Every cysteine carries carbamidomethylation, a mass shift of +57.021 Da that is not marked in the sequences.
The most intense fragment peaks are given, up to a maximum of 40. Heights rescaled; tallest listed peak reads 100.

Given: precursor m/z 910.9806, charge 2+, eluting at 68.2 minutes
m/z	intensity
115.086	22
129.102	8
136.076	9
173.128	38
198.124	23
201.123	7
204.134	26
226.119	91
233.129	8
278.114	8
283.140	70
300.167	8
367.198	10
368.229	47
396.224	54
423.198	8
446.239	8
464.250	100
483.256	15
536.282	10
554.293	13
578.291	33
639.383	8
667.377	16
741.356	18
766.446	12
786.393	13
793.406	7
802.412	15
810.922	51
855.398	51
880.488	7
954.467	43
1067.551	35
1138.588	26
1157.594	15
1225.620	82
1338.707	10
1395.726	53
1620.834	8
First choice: SIPQGISALVNYNPYGK (confidence 99%)
Monoisotopic mass: 1819.9468 Da
Mass error: -0.1 ppm
Cleavages seen: 13 of 16
Peak labels: 464.250 -> y4; 226.119 -> internal PQ; 1225.620 -> y11; 283.140 -> internal PQG; 396.224 -> internal IPQG; 1395.726 -> y13; 855.398 -> y7; 810.922 -> y15++; 954.467 -> y8; 173.128 -> a2; 1067.551 -> y9; 578.291 -> y5; 1138.588 -> y10; 204.134 -> y2; 198.124 -> internal PQ-CO; 741.356 -> y6; 483.256 -> b5; 802.412 -> y15-NH3++; 554.293 -> internal PQGISA; 1338.707 -> y12; 367.198 -> y3; 136.076 -> imm Y; 446.239 -> y4-H2O; 129.102 -> y1-H2O; 278.114 -> internal NY; 1620.834 -> y15; 201.123 -> b2

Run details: The protein sample was treated with trypsin for digestion. The mass spectrometer used was Orbitrap Exploris 480, with HCD as the fragmentation method.